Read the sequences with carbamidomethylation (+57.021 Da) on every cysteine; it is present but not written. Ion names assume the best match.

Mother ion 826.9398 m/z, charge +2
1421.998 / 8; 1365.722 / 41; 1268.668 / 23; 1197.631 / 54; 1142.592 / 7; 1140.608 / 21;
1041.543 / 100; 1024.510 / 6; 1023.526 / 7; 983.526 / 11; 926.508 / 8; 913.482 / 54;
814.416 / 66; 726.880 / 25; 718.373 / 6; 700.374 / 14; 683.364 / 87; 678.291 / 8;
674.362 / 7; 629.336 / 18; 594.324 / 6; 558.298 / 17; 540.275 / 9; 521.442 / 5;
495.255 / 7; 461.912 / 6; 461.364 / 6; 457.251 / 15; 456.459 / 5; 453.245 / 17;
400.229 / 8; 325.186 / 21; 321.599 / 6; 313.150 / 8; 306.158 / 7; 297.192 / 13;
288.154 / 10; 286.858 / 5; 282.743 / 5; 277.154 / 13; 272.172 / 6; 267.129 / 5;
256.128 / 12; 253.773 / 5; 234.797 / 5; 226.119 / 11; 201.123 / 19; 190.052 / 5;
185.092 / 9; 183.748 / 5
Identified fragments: 400.229 (y3), 457.251 (y4), 558.298 (y5), 629.336 (y6), 700.374 (y7), 814.416 (y8), 913.482 (y9), 1041.543 (y10), 1140.608 (y11), 1197.631 (y12), 1268.668 (y13), 1365.722 (y14), 683.364 (y14²⁺), 726.880 (y15²⁺), 201.123 (b2), 288.154 (b3), 1023.526 (y10-H2O), 1024.510 (y10-NH3), 674.362 (y14-H2O²⁺), 718.373 (y15-NH3²⁺), 495.255 (b6-H2O), 594.324 (b7-H2O), 185.092 (int SP), 226.119 (int PQ), 256.128 (int SPA), 313.150 (int SPAG), 325.186 (int PAGV), 453.245 (int PAGVQ)
Peptide matches: {"SLSPAGVQVNAATGPQR": "almost certain"}
Monoisotopic mass: 1651.8642 Da | Precursor error: +0.5 ppm | Intensity explained: 82% | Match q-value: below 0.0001 | Taxon: Chaetomium thermophilum

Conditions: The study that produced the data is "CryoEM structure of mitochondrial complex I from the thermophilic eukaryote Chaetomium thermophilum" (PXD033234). The sample was sourced from Thermochaetoides thermophila. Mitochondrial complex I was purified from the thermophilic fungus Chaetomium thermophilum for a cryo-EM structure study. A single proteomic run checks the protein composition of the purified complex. Conditions of this sample: material: purified mitochondrial complex I. Proteolysis was carried out with trypsin. Fragmentation was carried out by HCD, with Orbitrap Fusion Lumos as the instrument.